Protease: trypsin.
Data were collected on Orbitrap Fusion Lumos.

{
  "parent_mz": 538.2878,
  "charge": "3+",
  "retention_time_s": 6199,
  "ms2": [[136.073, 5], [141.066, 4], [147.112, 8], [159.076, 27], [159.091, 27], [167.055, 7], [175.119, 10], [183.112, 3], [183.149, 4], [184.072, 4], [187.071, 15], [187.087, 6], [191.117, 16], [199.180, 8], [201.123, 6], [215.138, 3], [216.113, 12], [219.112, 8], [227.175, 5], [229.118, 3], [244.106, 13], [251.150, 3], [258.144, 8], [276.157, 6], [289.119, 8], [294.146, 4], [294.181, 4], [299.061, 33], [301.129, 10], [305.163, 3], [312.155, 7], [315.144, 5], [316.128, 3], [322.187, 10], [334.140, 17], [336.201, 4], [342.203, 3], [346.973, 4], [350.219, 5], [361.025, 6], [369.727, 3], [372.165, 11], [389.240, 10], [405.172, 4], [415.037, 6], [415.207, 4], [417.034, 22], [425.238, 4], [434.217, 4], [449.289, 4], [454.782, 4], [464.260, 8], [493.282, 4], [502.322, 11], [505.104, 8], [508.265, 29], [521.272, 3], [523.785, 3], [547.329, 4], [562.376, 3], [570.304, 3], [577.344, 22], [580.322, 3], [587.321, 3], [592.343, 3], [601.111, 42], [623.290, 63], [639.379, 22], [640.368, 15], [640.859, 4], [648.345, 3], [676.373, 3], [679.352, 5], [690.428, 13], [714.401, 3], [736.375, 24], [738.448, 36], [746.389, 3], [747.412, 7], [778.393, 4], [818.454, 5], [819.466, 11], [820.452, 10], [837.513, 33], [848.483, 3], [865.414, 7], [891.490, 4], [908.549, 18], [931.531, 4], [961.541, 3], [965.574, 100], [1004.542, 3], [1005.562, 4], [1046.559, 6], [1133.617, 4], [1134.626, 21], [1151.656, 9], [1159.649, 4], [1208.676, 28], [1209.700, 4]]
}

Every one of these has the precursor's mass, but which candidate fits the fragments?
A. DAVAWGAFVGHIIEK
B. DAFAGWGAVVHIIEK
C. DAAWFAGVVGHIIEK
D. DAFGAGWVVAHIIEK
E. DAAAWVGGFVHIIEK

B, peptide DAFAGWGAVVHIIEK.

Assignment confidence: 0.99
What each peak is:
147.11,y1
276.16,y2
389.24,y3
502.32,y4
639.38,y5
738.45,y6
369.73,y6++
837.51,y7
908.55,y8
454.78,y8++
965.57,y9
1151.66,y10
1208.68,y11
640.37,y12++
187.07,b2
334.14,b3
405.17,b4
258.14,y2-H2O
1134.63,y10-NH3
316.13,b3-H2O
159.08,a2
191.12,int AF-CO
216.11,int GW-CO
219.11,int AF
244.11,int GW
251.15,int HI
301.13,int GWG
315.14,int AGW
336.20,int VVH
350.22,int VHI
372.17,int AGWG
449.29,int VVHI
159.09,imm. W
Probably co-isolated: ILEVLDLAAEFKPR (3+), giving y1 175.12, b2 227.18, y5 676.37, y6 747.41, y7 818.45, y8 931.53, y9 1046.56, y10 1159.65